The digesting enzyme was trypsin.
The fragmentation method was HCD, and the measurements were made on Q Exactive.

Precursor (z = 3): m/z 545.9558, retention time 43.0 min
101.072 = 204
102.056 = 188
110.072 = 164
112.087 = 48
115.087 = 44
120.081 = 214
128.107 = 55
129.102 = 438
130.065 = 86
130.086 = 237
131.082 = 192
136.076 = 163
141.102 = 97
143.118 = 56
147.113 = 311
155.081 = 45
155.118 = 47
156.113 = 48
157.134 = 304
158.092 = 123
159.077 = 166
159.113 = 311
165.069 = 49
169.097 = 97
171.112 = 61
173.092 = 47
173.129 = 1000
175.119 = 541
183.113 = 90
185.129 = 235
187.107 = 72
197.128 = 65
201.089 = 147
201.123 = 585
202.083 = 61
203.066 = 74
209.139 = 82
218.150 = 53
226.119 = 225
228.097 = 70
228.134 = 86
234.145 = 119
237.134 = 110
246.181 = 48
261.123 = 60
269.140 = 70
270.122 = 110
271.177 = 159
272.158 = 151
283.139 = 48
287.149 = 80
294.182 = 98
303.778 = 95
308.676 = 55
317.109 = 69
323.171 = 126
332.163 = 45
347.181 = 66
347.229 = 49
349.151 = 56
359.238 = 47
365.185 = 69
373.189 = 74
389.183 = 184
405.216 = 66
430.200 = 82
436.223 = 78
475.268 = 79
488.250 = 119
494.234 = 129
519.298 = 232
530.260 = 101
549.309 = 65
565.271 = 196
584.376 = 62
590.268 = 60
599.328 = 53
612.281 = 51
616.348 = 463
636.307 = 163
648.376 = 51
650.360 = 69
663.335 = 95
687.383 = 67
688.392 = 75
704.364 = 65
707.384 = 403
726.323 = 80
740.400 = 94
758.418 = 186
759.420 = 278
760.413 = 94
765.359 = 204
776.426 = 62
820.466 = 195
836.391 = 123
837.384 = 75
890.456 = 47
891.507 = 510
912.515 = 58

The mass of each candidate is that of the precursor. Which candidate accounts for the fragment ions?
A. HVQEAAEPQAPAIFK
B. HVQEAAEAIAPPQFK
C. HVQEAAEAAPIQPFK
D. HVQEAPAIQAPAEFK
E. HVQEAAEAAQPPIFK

Choose B, HVQEAAEAIAPPQFK. The b and y ion matches total 8 for A, 13 for B, 10 for C, 6 for D and 9 for E.

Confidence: 0.99
Peak assignments: [(616.348, "y5+"), (129.102, "y1-H2O+"), (147.113, "y1+"), (130.086, "y1-NH3+"), (519.298, "y4+"), (120.081, "imm F"), (101.072, "imm Q"), (765.359, "b7+"), (565.271, "b5+"), (102.056, "imm E"), (110.072, "imm H"), (636.307, "b6+"), (494.234, "b4+"), (323.171, "int PPQ"), (836.391, "b8+"), (237.134, "b2+"), (294.182, "y2+"), (663.335, "b13-NH3++"), (209.139, "a2+"), (373.189, "int PQF"), (687.383, "y6+"), (405.216, "y3-NH3+"), (347.181, "b3-H2O+"), (308.676, "y5++"), (599.328, "y5-NH3+"), (283.139, "b5++")]